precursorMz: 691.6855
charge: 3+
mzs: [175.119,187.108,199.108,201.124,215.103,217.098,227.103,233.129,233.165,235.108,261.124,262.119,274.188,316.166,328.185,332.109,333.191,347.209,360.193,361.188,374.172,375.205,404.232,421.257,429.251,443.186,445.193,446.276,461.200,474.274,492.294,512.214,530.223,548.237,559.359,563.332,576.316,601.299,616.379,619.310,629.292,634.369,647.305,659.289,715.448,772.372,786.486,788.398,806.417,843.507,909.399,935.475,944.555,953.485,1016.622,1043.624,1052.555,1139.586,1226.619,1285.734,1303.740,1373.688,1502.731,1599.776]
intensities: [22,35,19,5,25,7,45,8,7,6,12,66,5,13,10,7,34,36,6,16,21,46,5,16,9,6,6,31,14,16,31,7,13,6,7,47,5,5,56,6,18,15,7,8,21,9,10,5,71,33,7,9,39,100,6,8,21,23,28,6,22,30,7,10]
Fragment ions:
175.119 → y1
187.108 → int(SV)
199.108 → int(PE-CO)
217.098 → int(FS-H2O)
227.103 → int(PE)
235.108 → int(FS)
262.119 → b3
274.188 → y2
347.209 → a4
361.188 → int(AAAF)
374.172 → int(PEF)
375.205 → b4
404.232 → y3-NH3
421.257 → y3
446.276 → a5
474.274 → b5
492.294 → y4
548.237 → int(PEFSS)
563.332 → y5
634.369 → y6
647.305 → int(PEFSSV)
806.417 → y8
935.475 → y9-H2O
953.485 → y9
1052.555 → y10
1139.586 → y11
1226.619 → y12
1373.688 → y13
1502.731 → y14
1599.776 → y15
Shortlist:
#1 GGFIVPEFSSVFDGAAAFVR (99%)
Modified residues: none
Precursor mass error: -1.0 ppm
Cleavages seen: 16 of 19
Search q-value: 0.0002
Taxon: Streptomyces rimosus
Measured neutral mass: 2072.035 Da

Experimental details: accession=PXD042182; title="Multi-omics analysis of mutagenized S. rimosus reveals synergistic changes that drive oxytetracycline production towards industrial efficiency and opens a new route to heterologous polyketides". Material from Streptomyces rimosus subsp. rimosus was analysed. Sample conditions: material: cells. Digested with trypsin. The spectra were recorded on Q Exactive HF. Charge deconvolution was applied to those fragments whose charge was readable.